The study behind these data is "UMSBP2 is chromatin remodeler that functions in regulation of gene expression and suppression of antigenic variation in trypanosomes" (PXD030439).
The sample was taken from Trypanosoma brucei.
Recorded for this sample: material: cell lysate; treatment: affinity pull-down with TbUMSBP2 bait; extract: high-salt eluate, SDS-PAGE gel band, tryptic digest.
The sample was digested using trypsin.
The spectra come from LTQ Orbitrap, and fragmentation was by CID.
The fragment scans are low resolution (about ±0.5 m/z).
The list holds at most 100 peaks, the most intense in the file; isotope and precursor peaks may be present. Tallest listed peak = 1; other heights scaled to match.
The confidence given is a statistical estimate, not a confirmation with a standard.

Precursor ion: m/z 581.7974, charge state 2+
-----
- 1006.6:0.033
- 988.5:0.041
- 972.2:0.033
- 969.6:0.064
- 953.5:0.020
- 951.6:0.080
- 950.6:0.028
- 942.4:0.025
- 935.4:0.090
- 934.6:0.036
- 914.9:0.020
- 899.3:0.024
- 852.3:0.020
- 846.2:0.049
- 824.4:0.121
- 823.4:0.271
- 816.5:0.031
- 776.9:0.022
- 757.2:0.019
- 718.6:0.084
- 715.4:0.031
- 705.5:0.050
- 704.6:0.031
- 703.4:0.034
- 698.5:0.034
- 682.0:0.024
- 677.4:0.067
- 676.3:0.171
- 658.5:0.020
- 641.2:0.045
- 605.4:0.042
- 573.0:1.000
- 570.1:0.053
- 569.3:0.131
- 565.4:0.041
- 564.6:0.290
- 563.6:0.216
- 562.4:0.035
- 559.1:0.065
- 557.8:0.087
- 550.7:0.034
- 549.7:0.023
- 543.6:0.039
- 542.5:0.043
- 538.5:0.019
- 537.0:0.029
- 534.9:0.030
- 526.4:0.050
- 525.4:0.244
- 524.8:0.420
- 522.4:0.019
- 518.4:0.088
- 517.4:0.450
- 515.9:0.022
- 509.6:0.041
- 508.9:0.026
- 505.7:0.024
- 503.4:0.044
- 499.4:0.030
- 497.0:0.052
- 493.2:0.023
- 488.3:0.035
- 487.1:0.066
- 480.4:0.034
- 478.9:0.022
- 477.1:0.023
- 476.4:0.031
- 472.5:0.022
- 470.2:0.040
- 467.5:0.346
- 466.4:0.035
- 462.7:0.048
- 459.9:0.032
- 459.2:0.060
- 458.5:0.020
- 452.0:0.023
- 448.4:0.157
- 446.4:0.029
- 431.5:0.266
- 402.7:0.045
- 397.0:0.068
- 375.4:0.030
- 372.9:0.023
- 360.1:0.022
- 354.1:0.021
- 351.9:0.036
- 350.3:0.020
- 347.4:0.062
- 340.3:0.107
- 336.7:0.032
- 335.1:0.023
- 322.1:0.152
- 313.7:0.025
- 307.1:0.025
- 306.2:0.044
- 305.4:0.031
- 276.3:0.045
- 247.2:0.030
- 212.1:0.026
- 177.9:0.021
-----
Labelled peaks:
* 276.3 = y2+
* 347.4 = y3+
* 448.4 = y4+
* 676.3 = y6+
* 823.4 = y7+
* 951.6 = y8+
* 524.8 = y9++
* 212.1 = b2+
* 340.3 = b3+
* 715.4 = b6+
* 816.5 = b7+
* 988.5 = b9+
* 467.5 = y8-H2O++
* 322.1 = b3-H2O+
* 470.2 = b4-NH3+
* 569.3 = b5-NH3+
* 573.0 = p-H2O++
* 570.1 = b5-NH3+ 13C
* 677.4 = y6+ 13C
* 824.4 = y7+ 13C
Peptide: NPQFVETATR
Probability: 99%
Runners-up: n/a
Modifications: none; Calculated mass: 1161.5778 Da; Precursor mass error: +2.1 ppm; Protein: STI1 domain-containing protein (Tb06.4F7.320, Q585Z8); Protein positions: 285-294; Order not shown by the fragments: V5-E6